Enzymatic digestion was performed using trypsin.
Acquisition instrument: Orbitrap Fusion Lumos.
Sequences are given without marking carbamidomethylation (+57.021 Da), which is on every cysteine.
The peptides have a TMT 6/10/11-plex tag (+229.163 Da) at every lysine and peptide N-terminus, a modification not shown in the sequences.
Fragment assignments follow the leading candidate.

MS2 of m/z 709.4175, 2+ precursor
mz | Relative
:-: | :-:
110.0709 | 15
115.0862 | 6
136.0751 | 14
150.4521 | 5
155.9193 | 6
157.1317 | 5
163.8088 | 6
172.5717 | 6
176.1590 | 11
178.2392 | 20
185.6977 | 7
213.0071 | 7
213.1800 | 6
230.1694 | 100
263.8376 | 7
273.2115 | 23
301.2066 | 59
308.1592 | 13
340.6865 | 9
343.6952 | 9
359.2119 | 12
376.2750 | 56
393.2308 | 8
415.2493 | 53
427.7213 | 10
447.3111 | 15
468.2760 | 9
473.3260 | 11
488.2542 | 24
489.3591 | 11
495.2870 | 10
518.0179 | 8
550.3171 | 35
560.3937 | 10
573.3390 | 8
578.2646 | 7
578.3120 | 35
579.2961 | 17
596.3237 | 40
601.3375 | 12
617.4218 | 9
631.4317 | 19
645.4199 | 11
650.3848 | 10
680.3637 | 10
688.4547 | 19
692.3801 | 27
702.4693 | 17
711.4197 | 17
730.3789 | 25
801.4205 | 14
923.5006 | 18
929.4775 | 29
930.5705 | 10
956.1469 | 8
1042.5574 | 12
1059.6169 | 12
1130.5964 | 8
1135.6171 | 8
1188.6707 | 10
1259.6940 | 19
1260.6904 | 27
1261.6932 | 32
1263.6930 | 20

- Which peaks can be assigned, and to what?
  376.2750 -> y1 +K, 489.3591 -> y2 +I, 617.4218 -> y3 +Q, 688.4547 -> y4 +A, 930.5705 -> y6 +IE, 1059.6169 -> y7 +E, 359.2119 -> b1 +E, 488.2542 -> b2 +E, 601.3375 -> b3 +I, 730.3789 -> b4 +E, 801.4205 -> b5 +A, 929.4775 -> b6 +Q, 1042.5574 -> b7 +I, 573.3390 -> a3, 230.1694 -> tag ion

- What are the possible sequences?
  EEIEAQIK, 0.98

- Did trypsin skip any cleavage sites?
  Missed sites: 0.

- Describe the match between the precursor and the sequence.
  The theoretical m/z is 709.4188, which gives an error of -1.8 ppm.

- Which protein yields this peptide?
  26S proteasome non-ATPase regulatory subunit 9 (A0ABI7Z3T4), residues 92 to 99 (shared; other genes: 3).